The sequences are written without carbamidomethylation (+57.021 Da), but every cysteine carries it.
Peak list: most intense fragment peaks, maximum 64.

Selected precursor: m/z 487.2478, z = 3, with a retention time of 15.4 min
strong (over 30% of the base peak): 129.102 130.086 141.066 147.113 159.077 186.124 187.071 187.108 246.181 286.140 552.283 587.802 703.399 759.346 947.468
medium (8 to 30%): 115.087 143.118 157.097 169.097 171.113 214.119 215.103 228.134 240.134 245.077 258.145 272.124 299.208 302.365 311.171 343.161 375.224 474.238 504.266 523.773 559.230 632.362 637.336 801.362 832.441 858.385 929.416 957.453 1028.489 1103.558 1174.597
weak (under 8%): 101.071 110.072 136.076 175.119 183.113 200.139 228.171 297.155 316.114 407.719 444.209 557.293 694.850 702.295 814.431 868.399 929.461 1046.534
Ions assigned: 147.113 (y1); 246.181 (y2); 375.224 (y3); 504.266 (y4); 632.362 (y5); 703.399 (y6); 832.441 (y7); 947.468 (y8); 474.238 (y8++); 1046.534 (y9); 523.773 (y9++); 1103.558 (y10); 552.283 (y10++); 1174.597 (y11); 587.802 (y11++); 637.336 (y12++); 694.850 (y13++); 187.071 (b2); 286.140 (b3); 129.102 (y1-H2O); 130.086 (y1-NH3); 228.171 (y2-H2O); 814.431 (y7-H2O); 407.719 (y7-H2O++); 929.461 (y8-H2O); 159.077 (a2); 258.145 (a3); 143.118 (int(VA-CO)); 157.097 (int(GV)); 171.113 (int(VA)); 187.108 (int(DV-CO)); 200.139 (int(AK)); 215.103 (int(DV)); 228.134 (int(VAG)); 245.077 (int(DE)); 272.124 (int(GVD)); 316.114 (int(DEA)); 343.161 (int(DVAG)); 444.209 (int(DEAK))
Likeliest peptide: ADVAGVDEAKEEVK (prob. 99%)
Modifications: none | Molecular formula: C61H102N16O25 | Calculated monoisotopic mass: 1458.7202 Da | Precursor error: +0.9 ppm | Matched intensity: 74% | Backbone bonds with an ion: 13 of 13 | Protein match: ATP-dependent zinc metalloprotease FtsH (ftsH, A0AAN5T7W4) | Protein positions: 156-169 | Protein's organism: Legionella pneumophila | Observed mass: 1458.722 Da | Residues the ladder does not order: none

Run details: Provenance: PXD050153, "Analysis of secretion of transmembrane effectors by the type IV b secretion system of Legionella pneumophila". Species sampled: Legionella pneumophila. Protease used: trypsin. The fragmentation method was HCD, and the measurements were made on Q Exactive.